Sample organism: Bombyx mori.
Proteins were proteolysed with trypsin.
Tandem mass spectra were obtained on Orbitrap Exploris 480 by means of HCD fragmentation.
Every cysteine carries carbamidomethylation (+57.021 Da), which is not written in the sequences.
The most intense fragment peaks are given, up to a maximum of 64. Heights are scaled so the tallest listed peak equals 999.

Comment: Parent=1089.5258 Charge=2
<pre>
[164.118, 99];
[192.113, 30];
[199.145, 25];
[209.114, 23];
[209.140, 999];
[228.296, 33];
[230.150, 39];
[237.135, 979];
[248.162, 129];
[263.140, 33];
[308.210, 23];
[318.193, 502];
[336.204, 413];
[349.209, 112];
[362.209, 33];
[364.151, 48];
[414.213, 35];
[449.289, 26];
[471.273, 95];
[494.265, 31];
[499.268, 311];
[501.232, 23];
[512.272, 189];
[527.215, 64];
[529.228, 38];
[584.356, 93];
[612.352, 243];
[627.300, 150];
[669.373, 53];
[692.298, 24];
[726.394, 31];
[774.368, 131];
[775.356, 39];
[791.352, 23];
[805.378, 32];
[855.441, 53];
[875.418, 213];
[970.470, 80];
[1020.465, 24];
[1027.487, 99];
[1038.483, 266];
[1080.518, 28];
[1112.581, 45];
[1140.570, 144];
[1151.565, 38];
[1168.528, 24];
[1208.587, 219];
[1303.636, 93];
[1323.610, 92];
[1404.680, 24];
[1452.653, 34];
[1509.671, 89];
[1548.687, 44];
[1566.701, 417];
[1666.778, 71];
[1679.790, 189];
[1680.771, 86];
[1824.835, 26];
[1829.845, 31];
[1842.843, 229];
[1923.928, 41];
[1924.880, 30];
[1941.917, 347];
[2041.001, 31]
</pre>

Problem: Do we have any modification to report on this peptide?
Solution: Yes. Modification list: deamidation on Q8.

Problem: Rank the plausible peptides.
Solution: HVVYLGGQ(deam)DGIYTFDYTTK
Confidence: 99%

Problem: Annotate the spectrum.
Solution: 199.145 internal VV; 209.140 a2; 230.150 y2-H2O; 237.135 b2; 248.162 y2; 263.140 internal VY; 308.210 a3; 318.193 b3-H2O; 336.204 b3; 349.209 y3; 362.209 internal VVY; 364.151 internal TFD; 471.273 a4; 494.265 y4-H2O; 499.268 b4; 512.272 y4; 527.215 internal YTFD; 584.356 a5; 612.352 b5; 627.300 y5; 669.373 b6; 726.394 b7; 774.368 y6; 855.441 b8; 875.418 y7; 970.470 b9; 1020.465 y8-H2O; 1027.487 b10; 1038.483 y8; 1080.518 precursor-H2O++; 1112.581 a11; 1140.570 b11; 1151.565 y9; 1208.587 y10; 1303.636 b12; 1323.610 y11; 1404.680 b13; 1452.653 y12; 1509.671 y13; 1548.687 y14-H2O; 1566.701 y14; 1666.778 b15; 1679.790 y15; 1824.835 y16-H2O; 1829.845 b16; 1842.843 y16; 1924.880 y17-NH3; 1941.917 y17; 2041.001 y18